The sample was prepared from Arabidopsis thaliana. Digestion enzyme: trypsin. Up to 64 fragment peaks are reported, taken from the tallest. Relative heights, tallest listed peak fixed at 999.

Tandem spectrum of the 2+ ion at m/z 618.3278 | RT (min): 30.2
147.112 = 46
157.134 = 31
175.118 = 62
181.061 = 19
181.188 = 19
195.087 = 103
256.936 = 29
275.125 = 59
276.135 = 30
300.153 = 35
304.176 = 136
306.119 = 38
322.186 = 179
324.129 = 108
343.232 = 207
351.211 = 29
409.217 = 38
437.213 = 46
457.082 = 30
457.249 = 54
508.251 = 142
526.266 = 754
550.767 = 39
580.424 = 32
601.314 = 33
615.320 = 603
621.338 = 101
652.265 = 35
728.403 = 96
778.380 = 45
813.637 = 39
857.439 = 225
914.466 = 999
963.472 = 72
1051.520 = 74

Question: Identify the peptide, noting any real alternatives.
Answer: ALHGEIPQSQR
Estimated probability: 0.99

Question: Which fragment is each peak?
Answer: 157.134 = a2, 175.118 = y1, 195.087 = int. HG, 300.153 = int. GEI, 304.176 = b3-H2O, 306.119 = int. HGE-H2O, 322.186 = b3, 324.129 = int. HGE, 437.213 = int. LHGE, 508.251 = b5, 526.266 = y9^2, 615.320 = y5, 621.338 = b6, 728.403 = y6, 857.439 = y7, 914.466 = y8, 1051.520 = y9

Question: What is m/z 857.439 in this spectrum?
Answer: m/z 857.439 is identified as y7, representing the last 7 residues (EIPQSQR), charge 1+.

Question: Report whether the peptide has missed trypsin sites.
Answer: No site was missed.

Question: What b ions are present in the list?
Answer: b3, b5 and b6.